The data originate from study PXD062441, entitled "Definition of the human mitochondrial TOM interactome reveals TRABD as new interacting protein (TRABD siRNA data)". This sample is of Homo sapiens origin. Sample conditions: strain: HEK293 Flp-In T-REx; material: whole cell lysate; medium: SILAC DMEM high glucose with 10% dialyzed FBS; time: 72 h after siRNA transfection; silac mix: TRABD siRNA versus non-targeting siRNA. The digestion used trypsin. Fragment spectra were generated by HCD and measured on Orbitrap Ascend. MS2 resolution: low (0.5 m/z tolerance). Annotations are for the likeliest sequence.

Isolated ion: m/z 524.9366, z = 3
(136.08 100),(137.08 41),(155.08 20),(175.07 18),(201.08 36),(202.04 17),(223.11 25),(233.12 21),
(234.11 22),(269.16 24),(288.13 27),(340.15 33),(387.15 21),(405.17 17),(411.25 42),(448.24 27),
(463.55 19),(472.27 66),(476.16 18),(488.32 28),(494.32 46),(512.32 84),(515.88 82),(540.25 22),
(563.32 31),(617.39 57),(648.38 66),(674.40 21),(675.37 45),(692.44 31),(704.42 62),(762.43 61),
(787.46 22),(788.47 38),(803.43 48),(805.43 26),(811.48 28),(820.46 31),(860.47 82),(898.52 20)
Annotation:
| m/z | ion |
|---|---|
| 155.08 | y1 +K[+8.0142] |
| 269.16 | y2 +N |
| 340.15 | y3 +A |
| 411.25 | y4 +A |
| 512.32 | y5 +T |
| 675.37 | y6 +Y |
| 762.43 | y7 +S |
| 463.55 | y8++ +Y |
| 540.25 | y10++ +PG |
| 494.32 | b5 |
| 648.38 | b7 +PG |
| 811.48 | b8 +Y |
| 898.52 | b9 +S |
| 617.39 | b12++ +YTA |
| 405.17 | b4-H2O |
| 136.08 | immonium Y |
Call: K[+8.0142]TGQAPGYSYTAANK[+8.0142]
Estimated probability: 0.99
Chemical formula: C56[13C]12H105N15[15N]4O23; Calculated mass: 1571.7915 Da; Mass error: -2.2 ppm; Share of listed intensity explained: 45%; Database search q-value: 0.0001; Residues whose order the peaks leave open: K1-A5, P6-G7